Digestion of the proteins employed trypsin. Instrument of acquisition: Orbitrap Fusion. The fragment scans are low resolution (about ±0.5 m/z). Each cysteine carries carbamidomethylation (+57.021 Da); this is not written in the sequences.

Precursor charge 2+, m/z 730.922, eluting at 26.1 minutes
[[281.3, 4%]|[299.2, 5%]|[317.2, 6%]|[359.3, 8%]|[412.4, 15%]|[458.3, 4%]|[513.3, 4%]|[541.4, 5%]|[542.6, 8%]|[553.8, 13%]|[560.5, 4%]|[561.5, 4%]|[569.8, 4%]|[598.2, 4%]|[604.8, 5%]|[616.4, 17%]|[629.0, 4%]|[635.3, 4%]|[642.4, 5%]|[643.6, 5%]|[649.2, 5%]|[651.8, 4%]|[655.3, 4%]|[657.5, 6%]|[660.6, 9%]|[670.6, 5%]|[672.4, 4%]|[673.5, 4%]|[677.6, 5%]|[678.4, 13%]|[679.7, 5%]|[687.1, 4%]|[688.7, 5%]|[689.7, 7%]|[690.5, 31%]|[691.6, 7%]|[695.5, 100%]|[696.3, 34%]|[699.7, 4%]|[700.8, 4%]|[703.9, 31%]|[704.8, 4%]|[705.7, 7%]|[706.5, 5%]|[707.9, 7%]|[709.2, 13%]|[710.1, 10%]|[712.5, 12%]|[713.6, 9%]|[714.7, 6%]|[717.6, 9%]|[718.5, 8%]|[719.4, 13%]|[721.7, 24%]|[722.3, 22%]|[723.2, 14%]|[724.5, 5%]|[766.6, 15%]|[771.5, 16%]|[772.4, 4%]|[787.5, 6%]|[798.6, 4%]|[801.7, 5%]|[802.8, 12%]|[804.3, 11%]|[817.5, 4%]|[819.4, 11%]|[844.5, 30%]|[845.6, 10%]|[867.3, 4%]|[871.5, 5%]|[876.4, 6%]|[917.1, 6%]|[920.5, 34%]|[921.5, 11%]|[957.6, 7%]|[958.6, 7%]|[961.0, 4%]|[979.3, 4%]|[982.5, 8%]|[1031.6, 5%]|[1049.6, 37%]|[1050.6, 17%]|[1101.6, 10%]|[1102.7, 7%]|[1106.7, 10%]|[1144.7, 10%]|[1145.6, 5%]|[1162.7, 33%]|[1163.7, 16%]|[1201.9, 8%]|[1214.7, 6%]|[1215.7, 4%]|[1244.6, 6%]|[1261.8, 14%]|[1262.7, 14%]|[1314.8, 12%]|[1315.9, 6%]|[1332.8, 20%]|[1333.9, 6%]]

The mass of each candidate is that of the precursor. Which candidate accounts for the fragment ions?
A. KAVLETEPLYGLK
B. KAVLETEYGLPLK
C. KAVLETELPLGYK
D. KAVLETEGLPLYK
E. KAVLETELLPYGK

KAVLETEPLYGLK, labeled A. Matching the b and y ions to the spectrum gives 17 for A, 15 for B, 14 for C, 14 for D and 15 for E.

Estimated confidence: confident
Fragment matches: 317.2 -> y3, 690.5 -> y6, 819.4 -> y7, 920.5 -> y8, 1049.6 -> y9, 1162.7 -> y10, 1261.8 -> y11, 1332.8 -> y12, 412.4 -> b4, 541.4 -> b5, 642.4 -> b6, 771.5 -> b7, 1144.7 -> b10, 1201.9 -> b11, 1314.8 -> b12, 1031.6 -> y9-H2O, 281.3 -> b3-H2O, 513.3 -> a5, 691.6 -> y6 isotope, 772.4 -> b7 isotope, 921.5 -> y8 isotope, 1050.6 -> y9 isotope, 1163.7 -> y10 isotope, 1262.7 -> y11 isotope, 1315.9 -> b12 isotope, 1333.9 -> y12 isotope